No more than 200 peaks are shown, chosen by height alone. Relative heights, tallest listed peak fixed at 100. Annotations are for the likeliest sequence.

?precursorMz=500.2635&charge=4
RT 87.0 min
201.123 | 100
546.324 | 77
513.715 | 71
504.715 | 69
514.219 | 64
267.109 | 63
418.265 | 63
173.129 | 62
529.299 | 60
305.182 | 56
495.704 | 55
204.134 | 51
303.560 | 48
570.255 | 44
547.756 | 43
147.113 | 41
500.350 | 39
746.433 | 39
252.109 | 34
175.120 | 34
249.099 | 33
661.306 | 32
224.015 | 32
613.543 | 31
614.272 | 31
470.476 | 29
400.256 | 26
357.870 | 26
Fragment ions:
147.113,y1
204.134,y2
305.182,y3
418.265,y4
546.324,y5
746.433,y7
267.109,b2
513.715,b9(2+)
570.255,b10(2+)
400.256,y4-H2O
201.123,y4-NH3(2+)
529.299,y5-NH3
249.099,b2-H2O
504.715,b9-H2O(2+)
661.306,b12-H2O(2+)
514.219,b9(2+)+i
Sequences that fit: {"EHLGYHSDSLLSLQITGK": 0.99}
Modifications: none | Calculated monoisotopic mass: 1997.0218 Da | Intensity explained: 66% | Bonds covered: 9 of 17 | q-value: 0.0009 | Protein match: Anamorsin (CIAPIN1, Q5EAC7) | Position in protein: 145-162 | Organism: Bos taurus | Observed mass: 1997.025 Da

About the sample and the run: The analysed material came from Bos taurus. The study asks why Holstein dairy cows with high milk urea concentrations have lower renal clearance of urea, uric acid and creatinine. It compares renal clearance and the kidney cortex and medulla proteome of 9 high-milk-urea cows with 9 low-milk-urea cows kept on the same diet. Sample details: strain: German Holstein; material: kidney cortex and medulla; medium: total mixed ration, 15% crude protein. Proteins were proteolysed with trypsin. The instrument was Q Exactive HF.